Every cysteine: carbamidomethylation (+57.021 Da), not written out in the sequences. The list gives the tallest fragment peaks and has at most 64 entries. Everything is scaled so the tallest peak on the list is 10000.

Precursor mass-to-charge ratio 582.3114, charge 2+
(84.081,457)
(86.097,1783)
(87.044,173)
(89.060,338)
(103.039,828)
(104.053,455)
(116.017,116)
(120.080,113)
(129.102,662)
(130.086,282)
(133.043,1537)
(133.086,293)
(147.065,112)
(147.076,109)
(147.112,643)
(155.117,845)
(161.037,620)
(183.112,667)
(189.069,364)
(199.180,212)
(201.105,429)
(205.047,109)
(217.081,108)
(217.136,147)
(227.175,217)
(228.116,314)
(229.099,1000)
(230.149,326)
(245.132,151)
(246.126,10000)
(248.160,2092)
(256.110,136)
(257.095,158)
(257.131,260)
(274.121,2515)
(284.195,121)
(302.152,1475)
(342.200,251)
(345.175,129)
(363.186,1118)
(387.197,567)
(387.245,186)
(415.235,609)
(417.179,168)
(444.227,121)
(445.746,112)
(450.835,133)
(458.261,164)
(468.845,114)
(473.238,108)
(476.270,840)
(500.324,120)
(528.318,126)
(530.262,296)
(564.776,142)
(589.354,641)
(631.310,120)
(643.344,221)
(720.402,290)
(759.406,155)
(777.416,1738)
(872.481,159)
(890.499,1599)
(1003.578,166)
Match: CLLGMLLDTK
Reliability: very high
Elemental formula: C50H90N12O15S2
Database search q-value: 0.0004
Source protein: Pyruvate kinase (PF3D7_0626800, C6KTA4)
Species: Plasmodium falciparum
Cleavage: one end was not made by the enzyme
Peak annotations:
- 147.112: y1
- 248.160: y2
- 363.186: y3
- 476.270: y4
- 589.354: y5
- 777.416: y7
- 890.499: y8
- 1003.578: y9
- 274.121: b2
- 444.227: b4
- 129.102: y1-H2O
- 130.086: y1-NH3
- 230.149: y2-H2O
- 345.175: y3-H2O
- 458.261: y4-H2O
- 759.406: y7-H2O
- 872.481: y8-H2O
- 256.110: b2-H2O
- 133.043: a1
- 246.126: a2
- 189.069: GM internal
- 199.180: LL-CO internal
- 217.081: DT internal
- 217.136: ML-CO internal
- 227.175: LL internal
- 245.132: ML internal
- 284.195: LLG internal
- 302.152: LGM internal
- 342.200: LLD internal
- 415.235: LLGM internal
- 473.238: MLLD internal
- 84.081: K-NH3 immonium
- 86.097: L/I immonium
- 104.053: M immonium

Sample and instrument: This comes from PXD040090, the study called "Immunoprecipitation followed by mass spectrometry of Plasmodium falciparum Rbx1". The material is from Plasmodium falciparum 3D7. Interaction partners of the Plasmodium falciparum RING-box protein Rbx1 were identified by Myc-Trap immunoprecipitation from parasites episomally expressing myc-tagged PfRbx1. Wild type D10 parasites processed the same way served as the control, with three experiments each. Sample conditions: genotype: episomal PfRbx1-myc expression; treatment: Myc-Trap immunoprecipitation; extract: anti-Myc immunoprecipitate eluate. Peptides were generated by digestion with trypsin. Which instrument and fragmentation? Q Exactive HF and HCD.